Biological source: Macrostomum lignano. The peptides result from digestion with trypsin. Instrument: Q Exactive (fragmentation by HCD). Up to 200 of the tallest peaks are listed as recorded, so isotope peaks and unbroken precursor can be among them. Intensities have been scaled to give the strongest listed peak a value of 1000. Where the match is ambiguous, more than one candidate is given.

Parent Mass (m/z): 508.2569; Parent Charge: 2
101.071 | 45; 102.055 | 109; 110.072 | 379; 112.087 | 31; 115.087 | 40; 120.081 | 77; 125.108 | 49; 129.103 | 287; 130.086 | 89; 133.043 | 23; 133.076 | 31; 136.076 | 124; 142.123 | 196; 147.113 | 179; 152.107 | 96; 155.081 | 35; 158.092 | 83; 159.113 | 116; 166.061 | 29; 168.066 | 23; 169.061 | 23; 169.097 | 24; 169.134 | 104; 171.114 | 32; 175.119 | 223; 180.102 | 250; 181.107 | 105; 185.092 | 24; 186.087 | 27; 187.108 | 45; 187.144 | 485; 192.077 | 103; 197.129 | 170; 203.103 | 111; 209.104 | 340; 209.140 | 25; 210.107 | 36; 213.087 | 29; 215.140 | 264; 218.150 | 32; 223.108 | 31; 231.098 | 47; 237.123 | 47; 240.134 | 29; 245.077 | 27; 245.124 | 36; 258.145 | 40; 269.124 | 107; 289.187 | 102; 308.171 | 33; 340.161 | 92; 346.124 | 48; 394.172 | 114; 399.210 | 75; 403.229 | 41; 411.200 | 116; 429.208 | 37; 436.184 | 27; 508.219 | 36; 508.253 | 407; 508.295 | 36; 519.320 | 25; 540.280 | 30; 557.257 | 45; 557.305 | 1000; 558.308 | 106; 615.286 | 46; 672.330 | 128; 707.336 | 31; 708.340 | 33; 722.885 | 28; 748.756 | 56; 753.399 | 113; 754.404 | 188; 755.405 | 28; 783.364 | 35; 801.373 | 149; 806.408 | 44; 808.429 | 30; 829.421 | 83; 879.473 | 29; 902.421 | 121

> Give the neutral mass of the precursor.
Mass (neutral) 1014.499 Da, computed as (m/z − 1.00728) × 2.

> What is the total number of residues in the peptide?
Peptide length = 10 residues.

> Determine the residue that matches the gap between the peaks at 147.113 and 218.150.
For a gap of 71.037, the match is alanine (A), with residue mass 71.037.

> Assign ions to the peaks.
557.31 y6, 187.14 a2, 508.25 precursor^2+, 129.10 y1-H2O, 215.14 b2, 147.11 y1, 197.13 b2-H2O, 801.37 y8, 672.33 y7, 902.42 y9, 411.20 int PGNAA, 102.06 imm(E), 269.12 int PGN, 558.31 y6 iso1, 289.19 y3, 340.16 int PGNA, 130.09 y1-NH3, 346.12 int TED, 403.23 y4, 783.36 y8-H2O, 218.15 y2, 540.28 y6-NH3

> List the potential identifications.
1. LTEDPGNAAK (99%)